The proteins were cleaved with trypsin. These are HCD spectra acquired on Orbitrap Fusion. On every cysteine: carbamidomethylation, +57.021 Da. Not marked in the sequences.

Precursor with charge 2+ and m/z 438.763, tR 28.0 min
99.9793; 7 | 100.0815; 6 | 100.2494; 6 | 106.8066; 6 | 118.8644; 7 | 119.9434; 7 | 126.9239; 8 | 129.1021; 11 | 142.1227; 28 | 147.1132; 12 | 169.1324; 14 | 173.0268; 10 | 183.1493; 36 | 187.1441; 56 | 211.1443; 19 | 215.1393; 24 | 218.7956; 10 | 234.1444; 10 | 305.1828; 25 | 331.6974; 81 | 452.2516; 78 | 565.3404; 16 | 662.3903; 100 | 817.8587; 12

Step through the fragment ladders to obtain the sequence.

In neutral form, the 2+ precursor at m/z 438.763 has a mass of 875.511 Da.

From the C-terminus, the y series, with water plus one proton (19.018) as its origin:
y1 147.1132: +128.0954 = K
y2 234.1444: +87.0312 = S
y3 305.1828: +71.0384 = A
y4 452.2516: +147.0688 = F
y5 565.3404: +113.0888 = L/I
y6 662.3903: +97.0499 = P
MH+ - last y ion: 214.13 = a gap that fits L/I + T (order open)

That gives (214.13 Da)PLFASK; these steps do not settle the rest. Each L may be isoleucine.

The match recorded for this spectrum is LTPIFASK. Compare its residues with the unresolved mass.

The gap of 214.13 is LT, calculated 214.132.
The whole peptide comes to 875.512 Da, against 875.511 measured.

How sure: 99%
Annotation: 662.39 is y6; 331.70 is y6^2+; 452.25 is y4; 187.14 is a2; 183.15 is int(PI-CO); 305.18 is y3; 215.14 is b2; 211.14 is int(PI); 565.34 is y5; 147.11 is y1; 129.10 is y1-H2O; 234.14 is y2